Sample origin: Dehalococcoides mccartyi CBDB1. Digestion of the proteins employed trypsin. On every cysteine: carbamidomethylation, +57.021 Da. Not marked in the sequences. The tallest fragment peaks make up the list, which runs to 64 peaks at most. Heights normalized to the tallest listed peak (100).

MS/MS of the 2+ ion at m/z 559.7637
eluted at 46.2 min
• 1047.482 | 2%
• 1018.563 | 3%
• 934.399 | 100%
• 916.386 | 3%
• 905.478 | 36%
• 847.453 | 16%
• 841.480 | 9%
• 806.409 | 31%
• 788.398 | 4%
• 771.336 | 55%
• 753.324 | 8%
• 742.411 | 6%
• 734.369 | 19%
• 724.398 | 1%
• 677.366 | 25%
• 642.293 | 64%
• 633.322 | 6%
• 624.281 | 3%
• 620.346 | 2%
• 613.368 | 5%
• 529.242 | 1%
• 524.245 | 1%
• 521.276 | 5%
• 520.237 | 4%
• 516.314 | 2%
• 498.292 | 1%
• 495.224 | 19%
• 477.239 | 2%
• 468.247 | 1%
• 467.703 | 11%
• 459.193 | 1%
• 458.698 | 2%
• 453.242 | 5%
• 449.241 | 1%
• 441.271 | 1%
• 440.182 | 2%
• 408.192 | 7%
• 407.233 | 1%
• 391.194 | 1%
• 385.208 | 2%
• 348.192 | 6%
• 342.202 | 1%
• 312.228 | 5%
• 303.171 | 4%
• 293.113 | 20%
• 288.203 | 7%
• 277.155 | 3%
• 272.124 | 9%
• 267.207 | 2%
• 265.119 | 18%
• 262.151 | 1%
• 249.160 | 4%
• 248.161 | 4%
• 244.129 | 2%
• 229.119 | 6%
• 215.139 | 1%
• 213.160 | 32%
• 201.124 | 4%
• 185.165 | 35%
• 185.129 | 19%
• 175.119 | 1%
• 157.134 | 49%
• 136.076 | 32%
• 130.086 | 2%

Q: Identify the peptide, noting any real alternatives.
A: ALYEFSCTK (high)

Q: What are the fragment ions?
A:
130.086  y1-NH3
136.076  imm Y
157.134  a2
185.129  b2
248.161  y2
249.160  int(LY-CO)
265.119  int(YE-CO)
277.155  int(LY)
293.113  int(YE)
348.192  b3
408.192  y3
440.182  int(YEF)
449.241  a4
458.698  y7-H2O 2+
459.193  y7-NH3 2+
467.703  y7 2+
477.239  b4
495.224  y4
524.245  y8 2+
624.281  y5-H2O
642.293  y5
753.324  y6-H2O
771.336  y6
916.386  y7-H2O
934.399  y7
1047.482  y8
Probably mixed in: VLVEGVNM(ox)IK (2+, m/z 559.32): b2 213.160, b3 312.228, y3 407.233, b4 441.271, b5 498.292, y4 521.276, y5 620.346, y6 677.366, y7 806.409, y8 905.478, y9 1018.563